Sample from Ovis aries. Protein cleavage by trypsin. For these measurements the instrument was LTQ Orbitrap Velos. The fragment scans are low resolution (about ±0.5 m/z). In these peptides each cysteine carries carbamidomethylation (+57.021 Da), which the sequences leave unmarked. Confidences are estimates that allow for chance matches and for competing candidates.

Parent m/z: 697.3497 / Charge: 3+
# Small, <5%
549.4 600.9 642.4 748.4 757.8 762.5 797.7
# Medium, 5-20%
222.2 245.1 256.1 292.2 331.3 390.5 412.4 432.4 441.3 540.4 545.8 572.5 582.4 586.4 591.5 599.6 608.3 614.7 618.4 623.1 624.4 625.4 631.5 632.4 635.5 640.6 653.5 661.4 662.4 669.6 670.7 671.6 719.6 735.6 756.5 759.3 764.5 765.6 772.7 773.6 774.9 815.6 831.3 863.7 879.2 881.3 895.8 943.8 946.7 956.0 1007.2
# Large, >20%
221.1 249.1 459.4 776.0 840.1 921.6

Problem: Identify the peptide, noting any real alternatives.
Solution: TFYQIGDSWEKYLQGVR
How sure: 0.99

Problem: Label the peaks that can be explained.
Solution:
331.3: y3
459.4: y4
572.5: y5
735.6: y6
863.7: y7
432.4: y7^2+
719.6: y12^2+
776.0: y13^2+
840.1: y14^2+
921.6: y15^2+
249.1: b2
412.4: b3
540.4: b4
653.5: b5
614.7: b10^2+
635.5: b5-H2O

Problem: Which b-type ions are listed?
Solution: b2, b3, b4, b5 and b10.